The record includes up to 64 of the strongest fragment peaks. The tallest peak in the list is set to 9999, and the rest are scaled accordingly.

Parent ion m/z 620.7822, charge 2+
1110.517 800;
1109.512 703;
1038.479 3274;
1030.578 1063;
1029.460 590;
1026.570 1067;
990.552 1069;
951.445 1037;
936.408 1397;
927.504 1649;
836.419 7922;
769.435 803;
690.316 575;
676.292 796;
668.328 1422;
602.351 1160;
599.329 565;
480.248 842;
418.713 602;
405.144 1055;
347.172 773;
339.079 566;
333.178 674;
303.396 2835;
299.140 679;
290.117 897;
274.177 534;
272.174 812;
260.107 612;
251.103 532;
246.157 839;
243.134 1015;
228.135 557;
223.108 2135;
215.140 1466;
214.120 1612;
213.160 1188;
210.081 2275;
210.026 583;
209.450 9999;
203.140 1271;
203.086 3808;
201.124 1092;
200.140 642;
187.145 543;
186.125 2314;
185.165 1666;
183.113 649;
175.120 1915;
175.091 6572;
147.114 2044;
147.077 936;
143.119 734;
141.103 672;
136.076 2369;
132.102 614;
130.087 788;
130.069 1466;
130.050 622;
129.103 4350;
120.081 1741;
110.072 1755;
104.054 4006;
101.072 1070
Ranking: {"MASDPASTFADK": 0.99}
Modified residues: none
Elemental formula: C52H81N13O20S
Monoisotopic mass: 1239.5442 Da
Error: +4.6 ppm
Matched intensity: 41%
Cleavages seen: 8 of 11
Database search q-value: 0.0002
Cleavage: one end was not made by the enzyme
Order taken from the database: P5-A6, S7-T8, A10-D11
Annotation:
1110.517 800 y11 M+1;
1109.512 703 y11;
1038.479 3274 y10;
1030.578 1063 ?;
1029.460 590 ?;
1026.570 1067 ?;
990.552 1069 ?;
951.445 1037 y9;
936.408 1397 ?;
927.504 1649 ?;
836.419 7922 y8;
769.435 803 ?;
690.316 575 ?;
676.292 796 ?;
668.328 1422 y6;
602.351 1160 ?;
599.329 565 ?;
480.248 842 y4;
418.713 602 y8++;
405.144 1055 b4;
347.172 773 ?;
339.079 566 ?;
333.178 674 y3;
303.396 2835 ?;
299.140 679 ?;
290.117 897 b3;
274.177 534 ?;
272.174 812 ?;
260.107 612 ?;
251.103 532 ?;
246.157 839 ?;
243.134 1015 ?;
228.135 557 ?;
223.108 2135 ?;
215.140 1466 ?;
214.120 1612 ?;
213.160 1188 ?;
210.081 2275 ?;
210.026 583 ?;
209.450 9999 ?;
203.140 1271 ?;
203.086 3808 b2;
201.124 1092 ?;
200.140 642 ?;
187.145 543 ?;
186.125 2314 ?;
185.165 1666 ?;
183.113 649 ?;
175.120 1915 ?;
175.091 6572 a2;
147.114 2044 y1;
147.077 936 ?;
143.119 734 ?;
141.103 672 ?;
136.076 2369 ?;
132.102 614 ?;
130.087 788 y1-NH3;
130.069 1466 ?;
130.050 622 ?;
129.103 4350 y1-H2O;
120.081 1741 Imm-F;
110.072 1755 ?;
104.054 4006 Imm-M;
101.072 1070 ?

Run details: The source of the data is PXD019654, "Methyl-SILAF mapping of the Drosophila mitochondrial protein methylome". Sample from Drosophila melanogaster. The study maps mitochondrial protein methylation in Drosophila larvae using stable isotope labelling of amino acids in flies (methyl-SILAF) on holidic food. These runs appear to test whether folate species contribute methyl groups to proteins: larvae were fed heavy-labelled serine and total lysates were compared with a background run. Enzyme used for proteolysis: trypsin. Fragmentation by HCD.